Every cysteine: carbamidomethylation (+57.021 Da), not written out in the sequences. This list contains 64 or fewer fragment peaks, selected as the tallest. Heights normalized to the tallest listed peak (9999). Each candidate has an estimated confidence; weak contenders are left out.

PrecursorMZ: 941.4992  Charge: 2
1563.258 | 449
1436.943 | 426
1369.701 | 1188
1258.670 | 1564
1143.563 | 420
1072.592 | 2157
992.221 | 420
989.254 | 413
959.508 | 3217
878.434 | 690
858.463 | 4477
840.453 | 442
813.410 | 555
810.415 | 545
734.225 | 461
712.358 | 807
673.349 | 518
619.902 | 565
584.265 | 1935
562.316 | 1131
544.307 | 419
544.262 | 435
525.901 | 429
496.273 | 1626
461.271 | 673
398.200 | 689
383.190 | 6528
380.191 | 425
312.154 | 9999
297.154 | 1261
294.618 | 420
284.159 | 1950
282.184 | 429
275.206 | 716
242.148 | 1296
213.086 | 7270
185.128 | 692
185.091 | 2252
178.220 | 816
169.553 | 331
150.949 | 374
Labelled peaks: [(185.091, "a2"), (185.128, "internal-AL"), (213.086, "b2"), (242.148, "internal-LQ"), (275.206, "y2"), (284.159, "a3"), (297.154, "internal-PAQ"), (312.154, "b3"), (383.190, "b4"), (398.200, "internal-TPAQ"), (461.271, "y4"), (496.273, "b5"), (544.307, "y5-H2O"), (562.316, "y5"), (584.265, "internal-PAQTAD"), (673.349, "y6-NH3"), (810.415, "b7"), (840.453, "y8-H2O"), (858.463, "y8"), (959.508, "y9"), (1072.592, "y10"), (1258.670, "y11"), (1369.701, "y12-NH3")]
Rank 1: (+26.02)-DAVALQWLTPAQTADKK
Match confidence: 90%
Modified residues: an acetaldehyde adduct on the N-terminus
Theoretical neutral mass: 1880.9996 Da
Precursor mass error: -8.4 ppm
Matched intensity: 86%
Bond coverage: 11 of 16
From protein: Aminopeptidase N (Fjoh_1551, A5FJN6)
Taxon: Flavobacterium johnsoniae
Order not fixed by the main ion series: D1-A2, P10-Q12, A14-D15

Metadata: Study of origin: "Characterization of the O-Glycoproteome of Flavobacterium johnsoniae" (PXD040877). Sample from Flavobacterium johnsoniae UW101. Recorded for this sample: strain: UW101; material: soluble fraction; extract: SDS-PAGE gel bands, trypsin digest. Digestion was done with trypsin. These spectra were measured on Orbitrap Fusion Lumos.